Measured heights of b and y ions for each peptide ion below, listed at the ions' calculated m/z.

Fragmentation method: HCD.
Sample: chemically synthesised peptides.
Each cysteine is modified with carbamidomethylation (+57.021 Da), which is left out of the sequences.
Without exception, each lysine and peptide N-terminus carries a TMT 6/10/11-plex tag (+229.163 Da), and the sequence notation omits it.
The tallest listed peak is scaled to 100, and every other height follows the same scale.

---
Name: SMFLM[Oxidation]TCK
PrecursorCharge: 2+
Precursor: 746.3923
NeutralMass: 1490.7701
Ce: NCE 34
peaks:
  317.202: 88  # b1
  376.276: 52  # y1
  448.243: 84  # b2
  449.240: 10  # y5(2+)
  536.306: 70  # y2
  595.311: 100  # b3
  637.354: 64  # y3
  708.395: 82  # b4
  784.389: 14  # y4
  855.431: 9  # b5
  897.474: 10  # y5
  956.478: 5  # b6
  1044.542: 7  # y6
  1116.509: 2  # b7
  1175.582: 4  # y7

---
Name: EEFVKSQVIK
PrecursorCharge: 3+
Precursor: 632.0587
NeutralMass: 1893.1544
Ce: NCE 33
peaks:
  359.213: 38  # b1
  376.276: 76  # y1
  488.255: 42  # b2
  489.360: 74  # y2
  546.329: 78  # b5(2+)
  580.892: 59  # y6(2+)
  588.428: 43  # y3
  589.845: 38  # b6(2+)
  630.426: 37  # y7(2+)
  635.324: 26  # b3
  653.874: 100  # b7(2+)
  703.408: 87  # b8(2+)
  716.487: 19  # y4
  734.392: 18  # b4
  759.950: 49  # b9(2+)
  768.482: 53  # y9(2+)
  803.519: 39  # y5

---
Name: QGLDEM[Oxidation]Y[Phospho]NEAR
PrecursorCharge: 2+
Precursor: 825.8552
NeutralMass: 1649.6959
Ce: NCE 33
peaks:
  175.119: 48  # y1
  246.156: 81  # y2
  358.229: 62  # b1
  375.199: 7  # y3
  415.250: 19  # b2
  489.242: 7  # y4
  528.334: 27  # b3
  643.361: 100  # b4
  732.271: 8  # y5
  772.404: 32  # b5
  879.307: 6  # y6
  919.439: 7  # b6
  1008.349: 12  # y7
  1123.376: 6  # y8
  1162.469: 4  # b7
  1236.460: 2  # y9
  1276.512: 4  # b8
  1293.482: 12  # y10
  1405.554: 11  # b9
  1476.592: 7  # b10

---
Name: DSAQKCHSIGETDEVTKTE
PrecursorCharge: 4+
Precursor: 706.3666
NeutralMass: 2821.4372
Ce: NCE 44
peaks:
  148.060: 14  # y1
  249.108: 12  # y2
  345.197: 38  # b1
  429.229: 21  # b7(3+)
  432.229: 25  # b2
  458.240: 37  # b8(3+)
  494.795: 100  # b5(2+)
  495.934: 2  # b9(3+)
  503.266: 27  # b3
  514.941: 7  # b10(3+)
  557.956: 2  # b11(3+)
  574.810: 85  # b6(2+)
  576.303: 7  # y8(2+)
  606.366: 29  # y3
  612.295: 2  # y14(3+)
  631.325: 15  # b4
  643.340: 24  # b7(2+)
  686.856: 14  # b8(2+)
  707.414: 54  # y4
  743.398: 2  # b9(2+)
  771.909: 4  # b10(2+)
  806.482: 9  # y5
  836.430: 3  # b11(2+)
  935.525: 3  # y6
  944.467: 4  # b13(2+)
  1050.552: 2  # y7

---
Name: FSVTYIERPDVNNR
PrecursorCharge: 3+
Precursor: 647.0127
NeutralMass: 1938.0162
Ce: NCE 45
peaks:
  175.119: 98  # y1
  289.162: 11  # y2
  309.154: 7  # y5(2+)
  357.680: 4  # y6(2+)
  377.239: 37  # b1
  403.205: 10  # y3
  435.731: 10  # y7(2+)
  464.271: 72  # b2
  502.273: 100  # y4
  563.339: 60  # b3
  617.300: 14  # y5
  638.326: 3  # y10(2+)
  664.387: 79  # b4
  714.353: 55  # y6
  719.382: 26  # b10(2+)
  781.900: 4  # y13(2+)
  827.450: 30  # b5
  1069.577: 4  # b7

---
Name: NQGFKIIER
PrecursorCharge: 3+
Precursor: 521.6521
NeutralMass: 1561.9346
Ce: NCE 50
peaks:
  175.119: 100  # y1
  304.162: 12  # y2
  344.213: 38  # b1
  417.246: 12  # y3
  472.272: 22  # b2
  517.313: 31  # b5(2+)
  529.293: 40  # b3
  530.330: 12  # y4
  546.342: 2  # y7(2+)
  573.855: 2  # b6(2+)
  676.362: 28  # b4
  887.588: 1  # y5
  1091.677: 2  # y7

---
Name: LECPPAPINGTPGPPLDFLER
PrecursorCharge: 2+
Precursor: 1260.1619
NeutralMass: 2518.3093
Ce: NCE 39
peaks:
  175.119: 28  # y1
  304.162: 5  # y2
  343.254: 50  # b1
  472.297: 100  # b2
  564.314: 99  # y4
  632.328: 88  # b3
  679.341: 9  # y5
  729.380: 27  # b4
  826.433: 5  # b5
  889.478: 7  # y7
  897.470: 43  # b6
  944.502: 15  # y18(2+)
  986.531: 17  # y8
  1043.552: 6  # y9
  1107.607: 6  # b8
  1140.605: 51  # y10
  1221.650: 6  # b9
  1241.652: 6  # y11
  1298.674: 14  # y12
  1379.719: 8  # b11
  1412.717: 8  # y13
  1622.854: 17  # y15
  1790.944: 8  # y17
  1887.996: 9  # y18

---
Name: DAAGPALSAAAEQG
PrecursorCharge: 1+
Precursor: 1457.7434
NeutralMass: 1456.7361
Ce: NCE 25
peaks:
  345.197: 21  # b1
  416.234: 13  # b2
  487.271: 33  # b3
  544.293: 32  # b4
  633.284: 5  # y7
  641.346: 6  # b5
  712.383: 44  # b6
  746.368: 3  # y8
  825.467: 100  # b7
  912.499: 63  # b8
  914.458: 20  # y10
  971.479: 35  # y11
  983.536: 70  # b9
  1042.516: 9  # y12
  1054.573: 95  # b10
  1113.553: 15  # y13
  1125.610: 83  # b11
  1254.653: 88  # b12
  1382.711: 71  # b13

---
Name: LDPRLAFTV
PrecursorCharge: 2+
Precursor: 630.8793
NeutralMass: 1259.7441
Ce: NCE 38
peaks:
  219.134: 3  # y2
  343.254: 7  # b1
  356.221: 2  # b4(2+)
  448.282: 1  # b6(2+)
  458.281: 100  # b2
  572.340: 1  # b8(2+)
  706.425: 1  # y6
  803.477: 71  # y7

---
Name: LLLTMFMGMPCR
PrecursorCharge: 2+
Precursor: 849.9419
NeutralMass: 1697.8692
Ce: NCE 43
peaks:
  175.119: 29  # y1
  335.150: 3  # y2
  343.254: 100  # b1
  432.202: 21  # y3
  456.338: 63  # b2
  563.243: 5  # y4
  569.422: 33  # b3
  620.264: 10  # y5
  670.470: 36  # b4
  751.305: 7  # y6
  801.511: 23  # b5
  898.373: 7  # y7
  948.579: 14  # b6
  1029.414: 7  # y8
  1079.620: 4  # b7
  1130.461: 9  # y9
  1136.641: 5  # b8
  1243.545: 9  # y10
  1356.630: 9  # y11

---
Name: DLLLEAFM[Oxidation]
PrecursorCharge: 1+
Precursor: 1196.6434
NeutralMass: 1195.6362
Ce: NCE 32
peaks:
  166.053: 2  # y1
  313.122: 3  # y2
  345.197: 21  # b1
  458.281: 36  # b2
  571.365: 75  # b3
  684.449: 59  # b4
  813.492: 100  # b5
  884.529: 76  # b6
  1031.597: 27  # b7

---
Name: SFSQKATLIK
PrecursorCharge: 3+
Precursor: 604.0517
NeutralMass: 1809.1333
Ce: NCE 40
peaks:
  317.202: 36  # b1
  376.276: 100  # y1
  464.271: 21  # b2
  489.360: 51  # y2
  518.813: 36  # b5(2+)
  551.303: 15  # b3
  554.332: 24  # b6(2+)
  566.397: 13  # y6(2+)
  602.444: 30  # y3
  604.856: 57  # b7(2+)
  630.426: 6  # y7(2+)
  661.398: 50  # b8(2+)
  673.942: 16  # y8(2+)
  679.361: 24  # b4
  703.492: 36  # y4
  717.940: 21  # b9(2+)
  747.476: 18  # y9(2+)
  774.529: 39  # y5
  1036.619: 7  # b5
  1107.656: 5  # b6
  1208.704: 4  # b7

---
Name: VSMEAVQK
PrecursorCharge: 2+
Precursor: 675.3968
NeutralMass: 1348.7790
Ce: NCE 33
peaks:
  329.239: 70  # b1
  376.276: 49  # y1
  416.271: 30  # b2
  504.334: 54  # y2
  547.311: 23  # b3
  603.403: 34  # y3
  674.440: 46  # y4
  676.354: 58  # b4
  747.391: 54  # b5
  803.482: 29  # y5
  846.459: 54  # b6
  934.523: 23  # y6
  974.518: 32  # b7
  1021.555: 100  # y7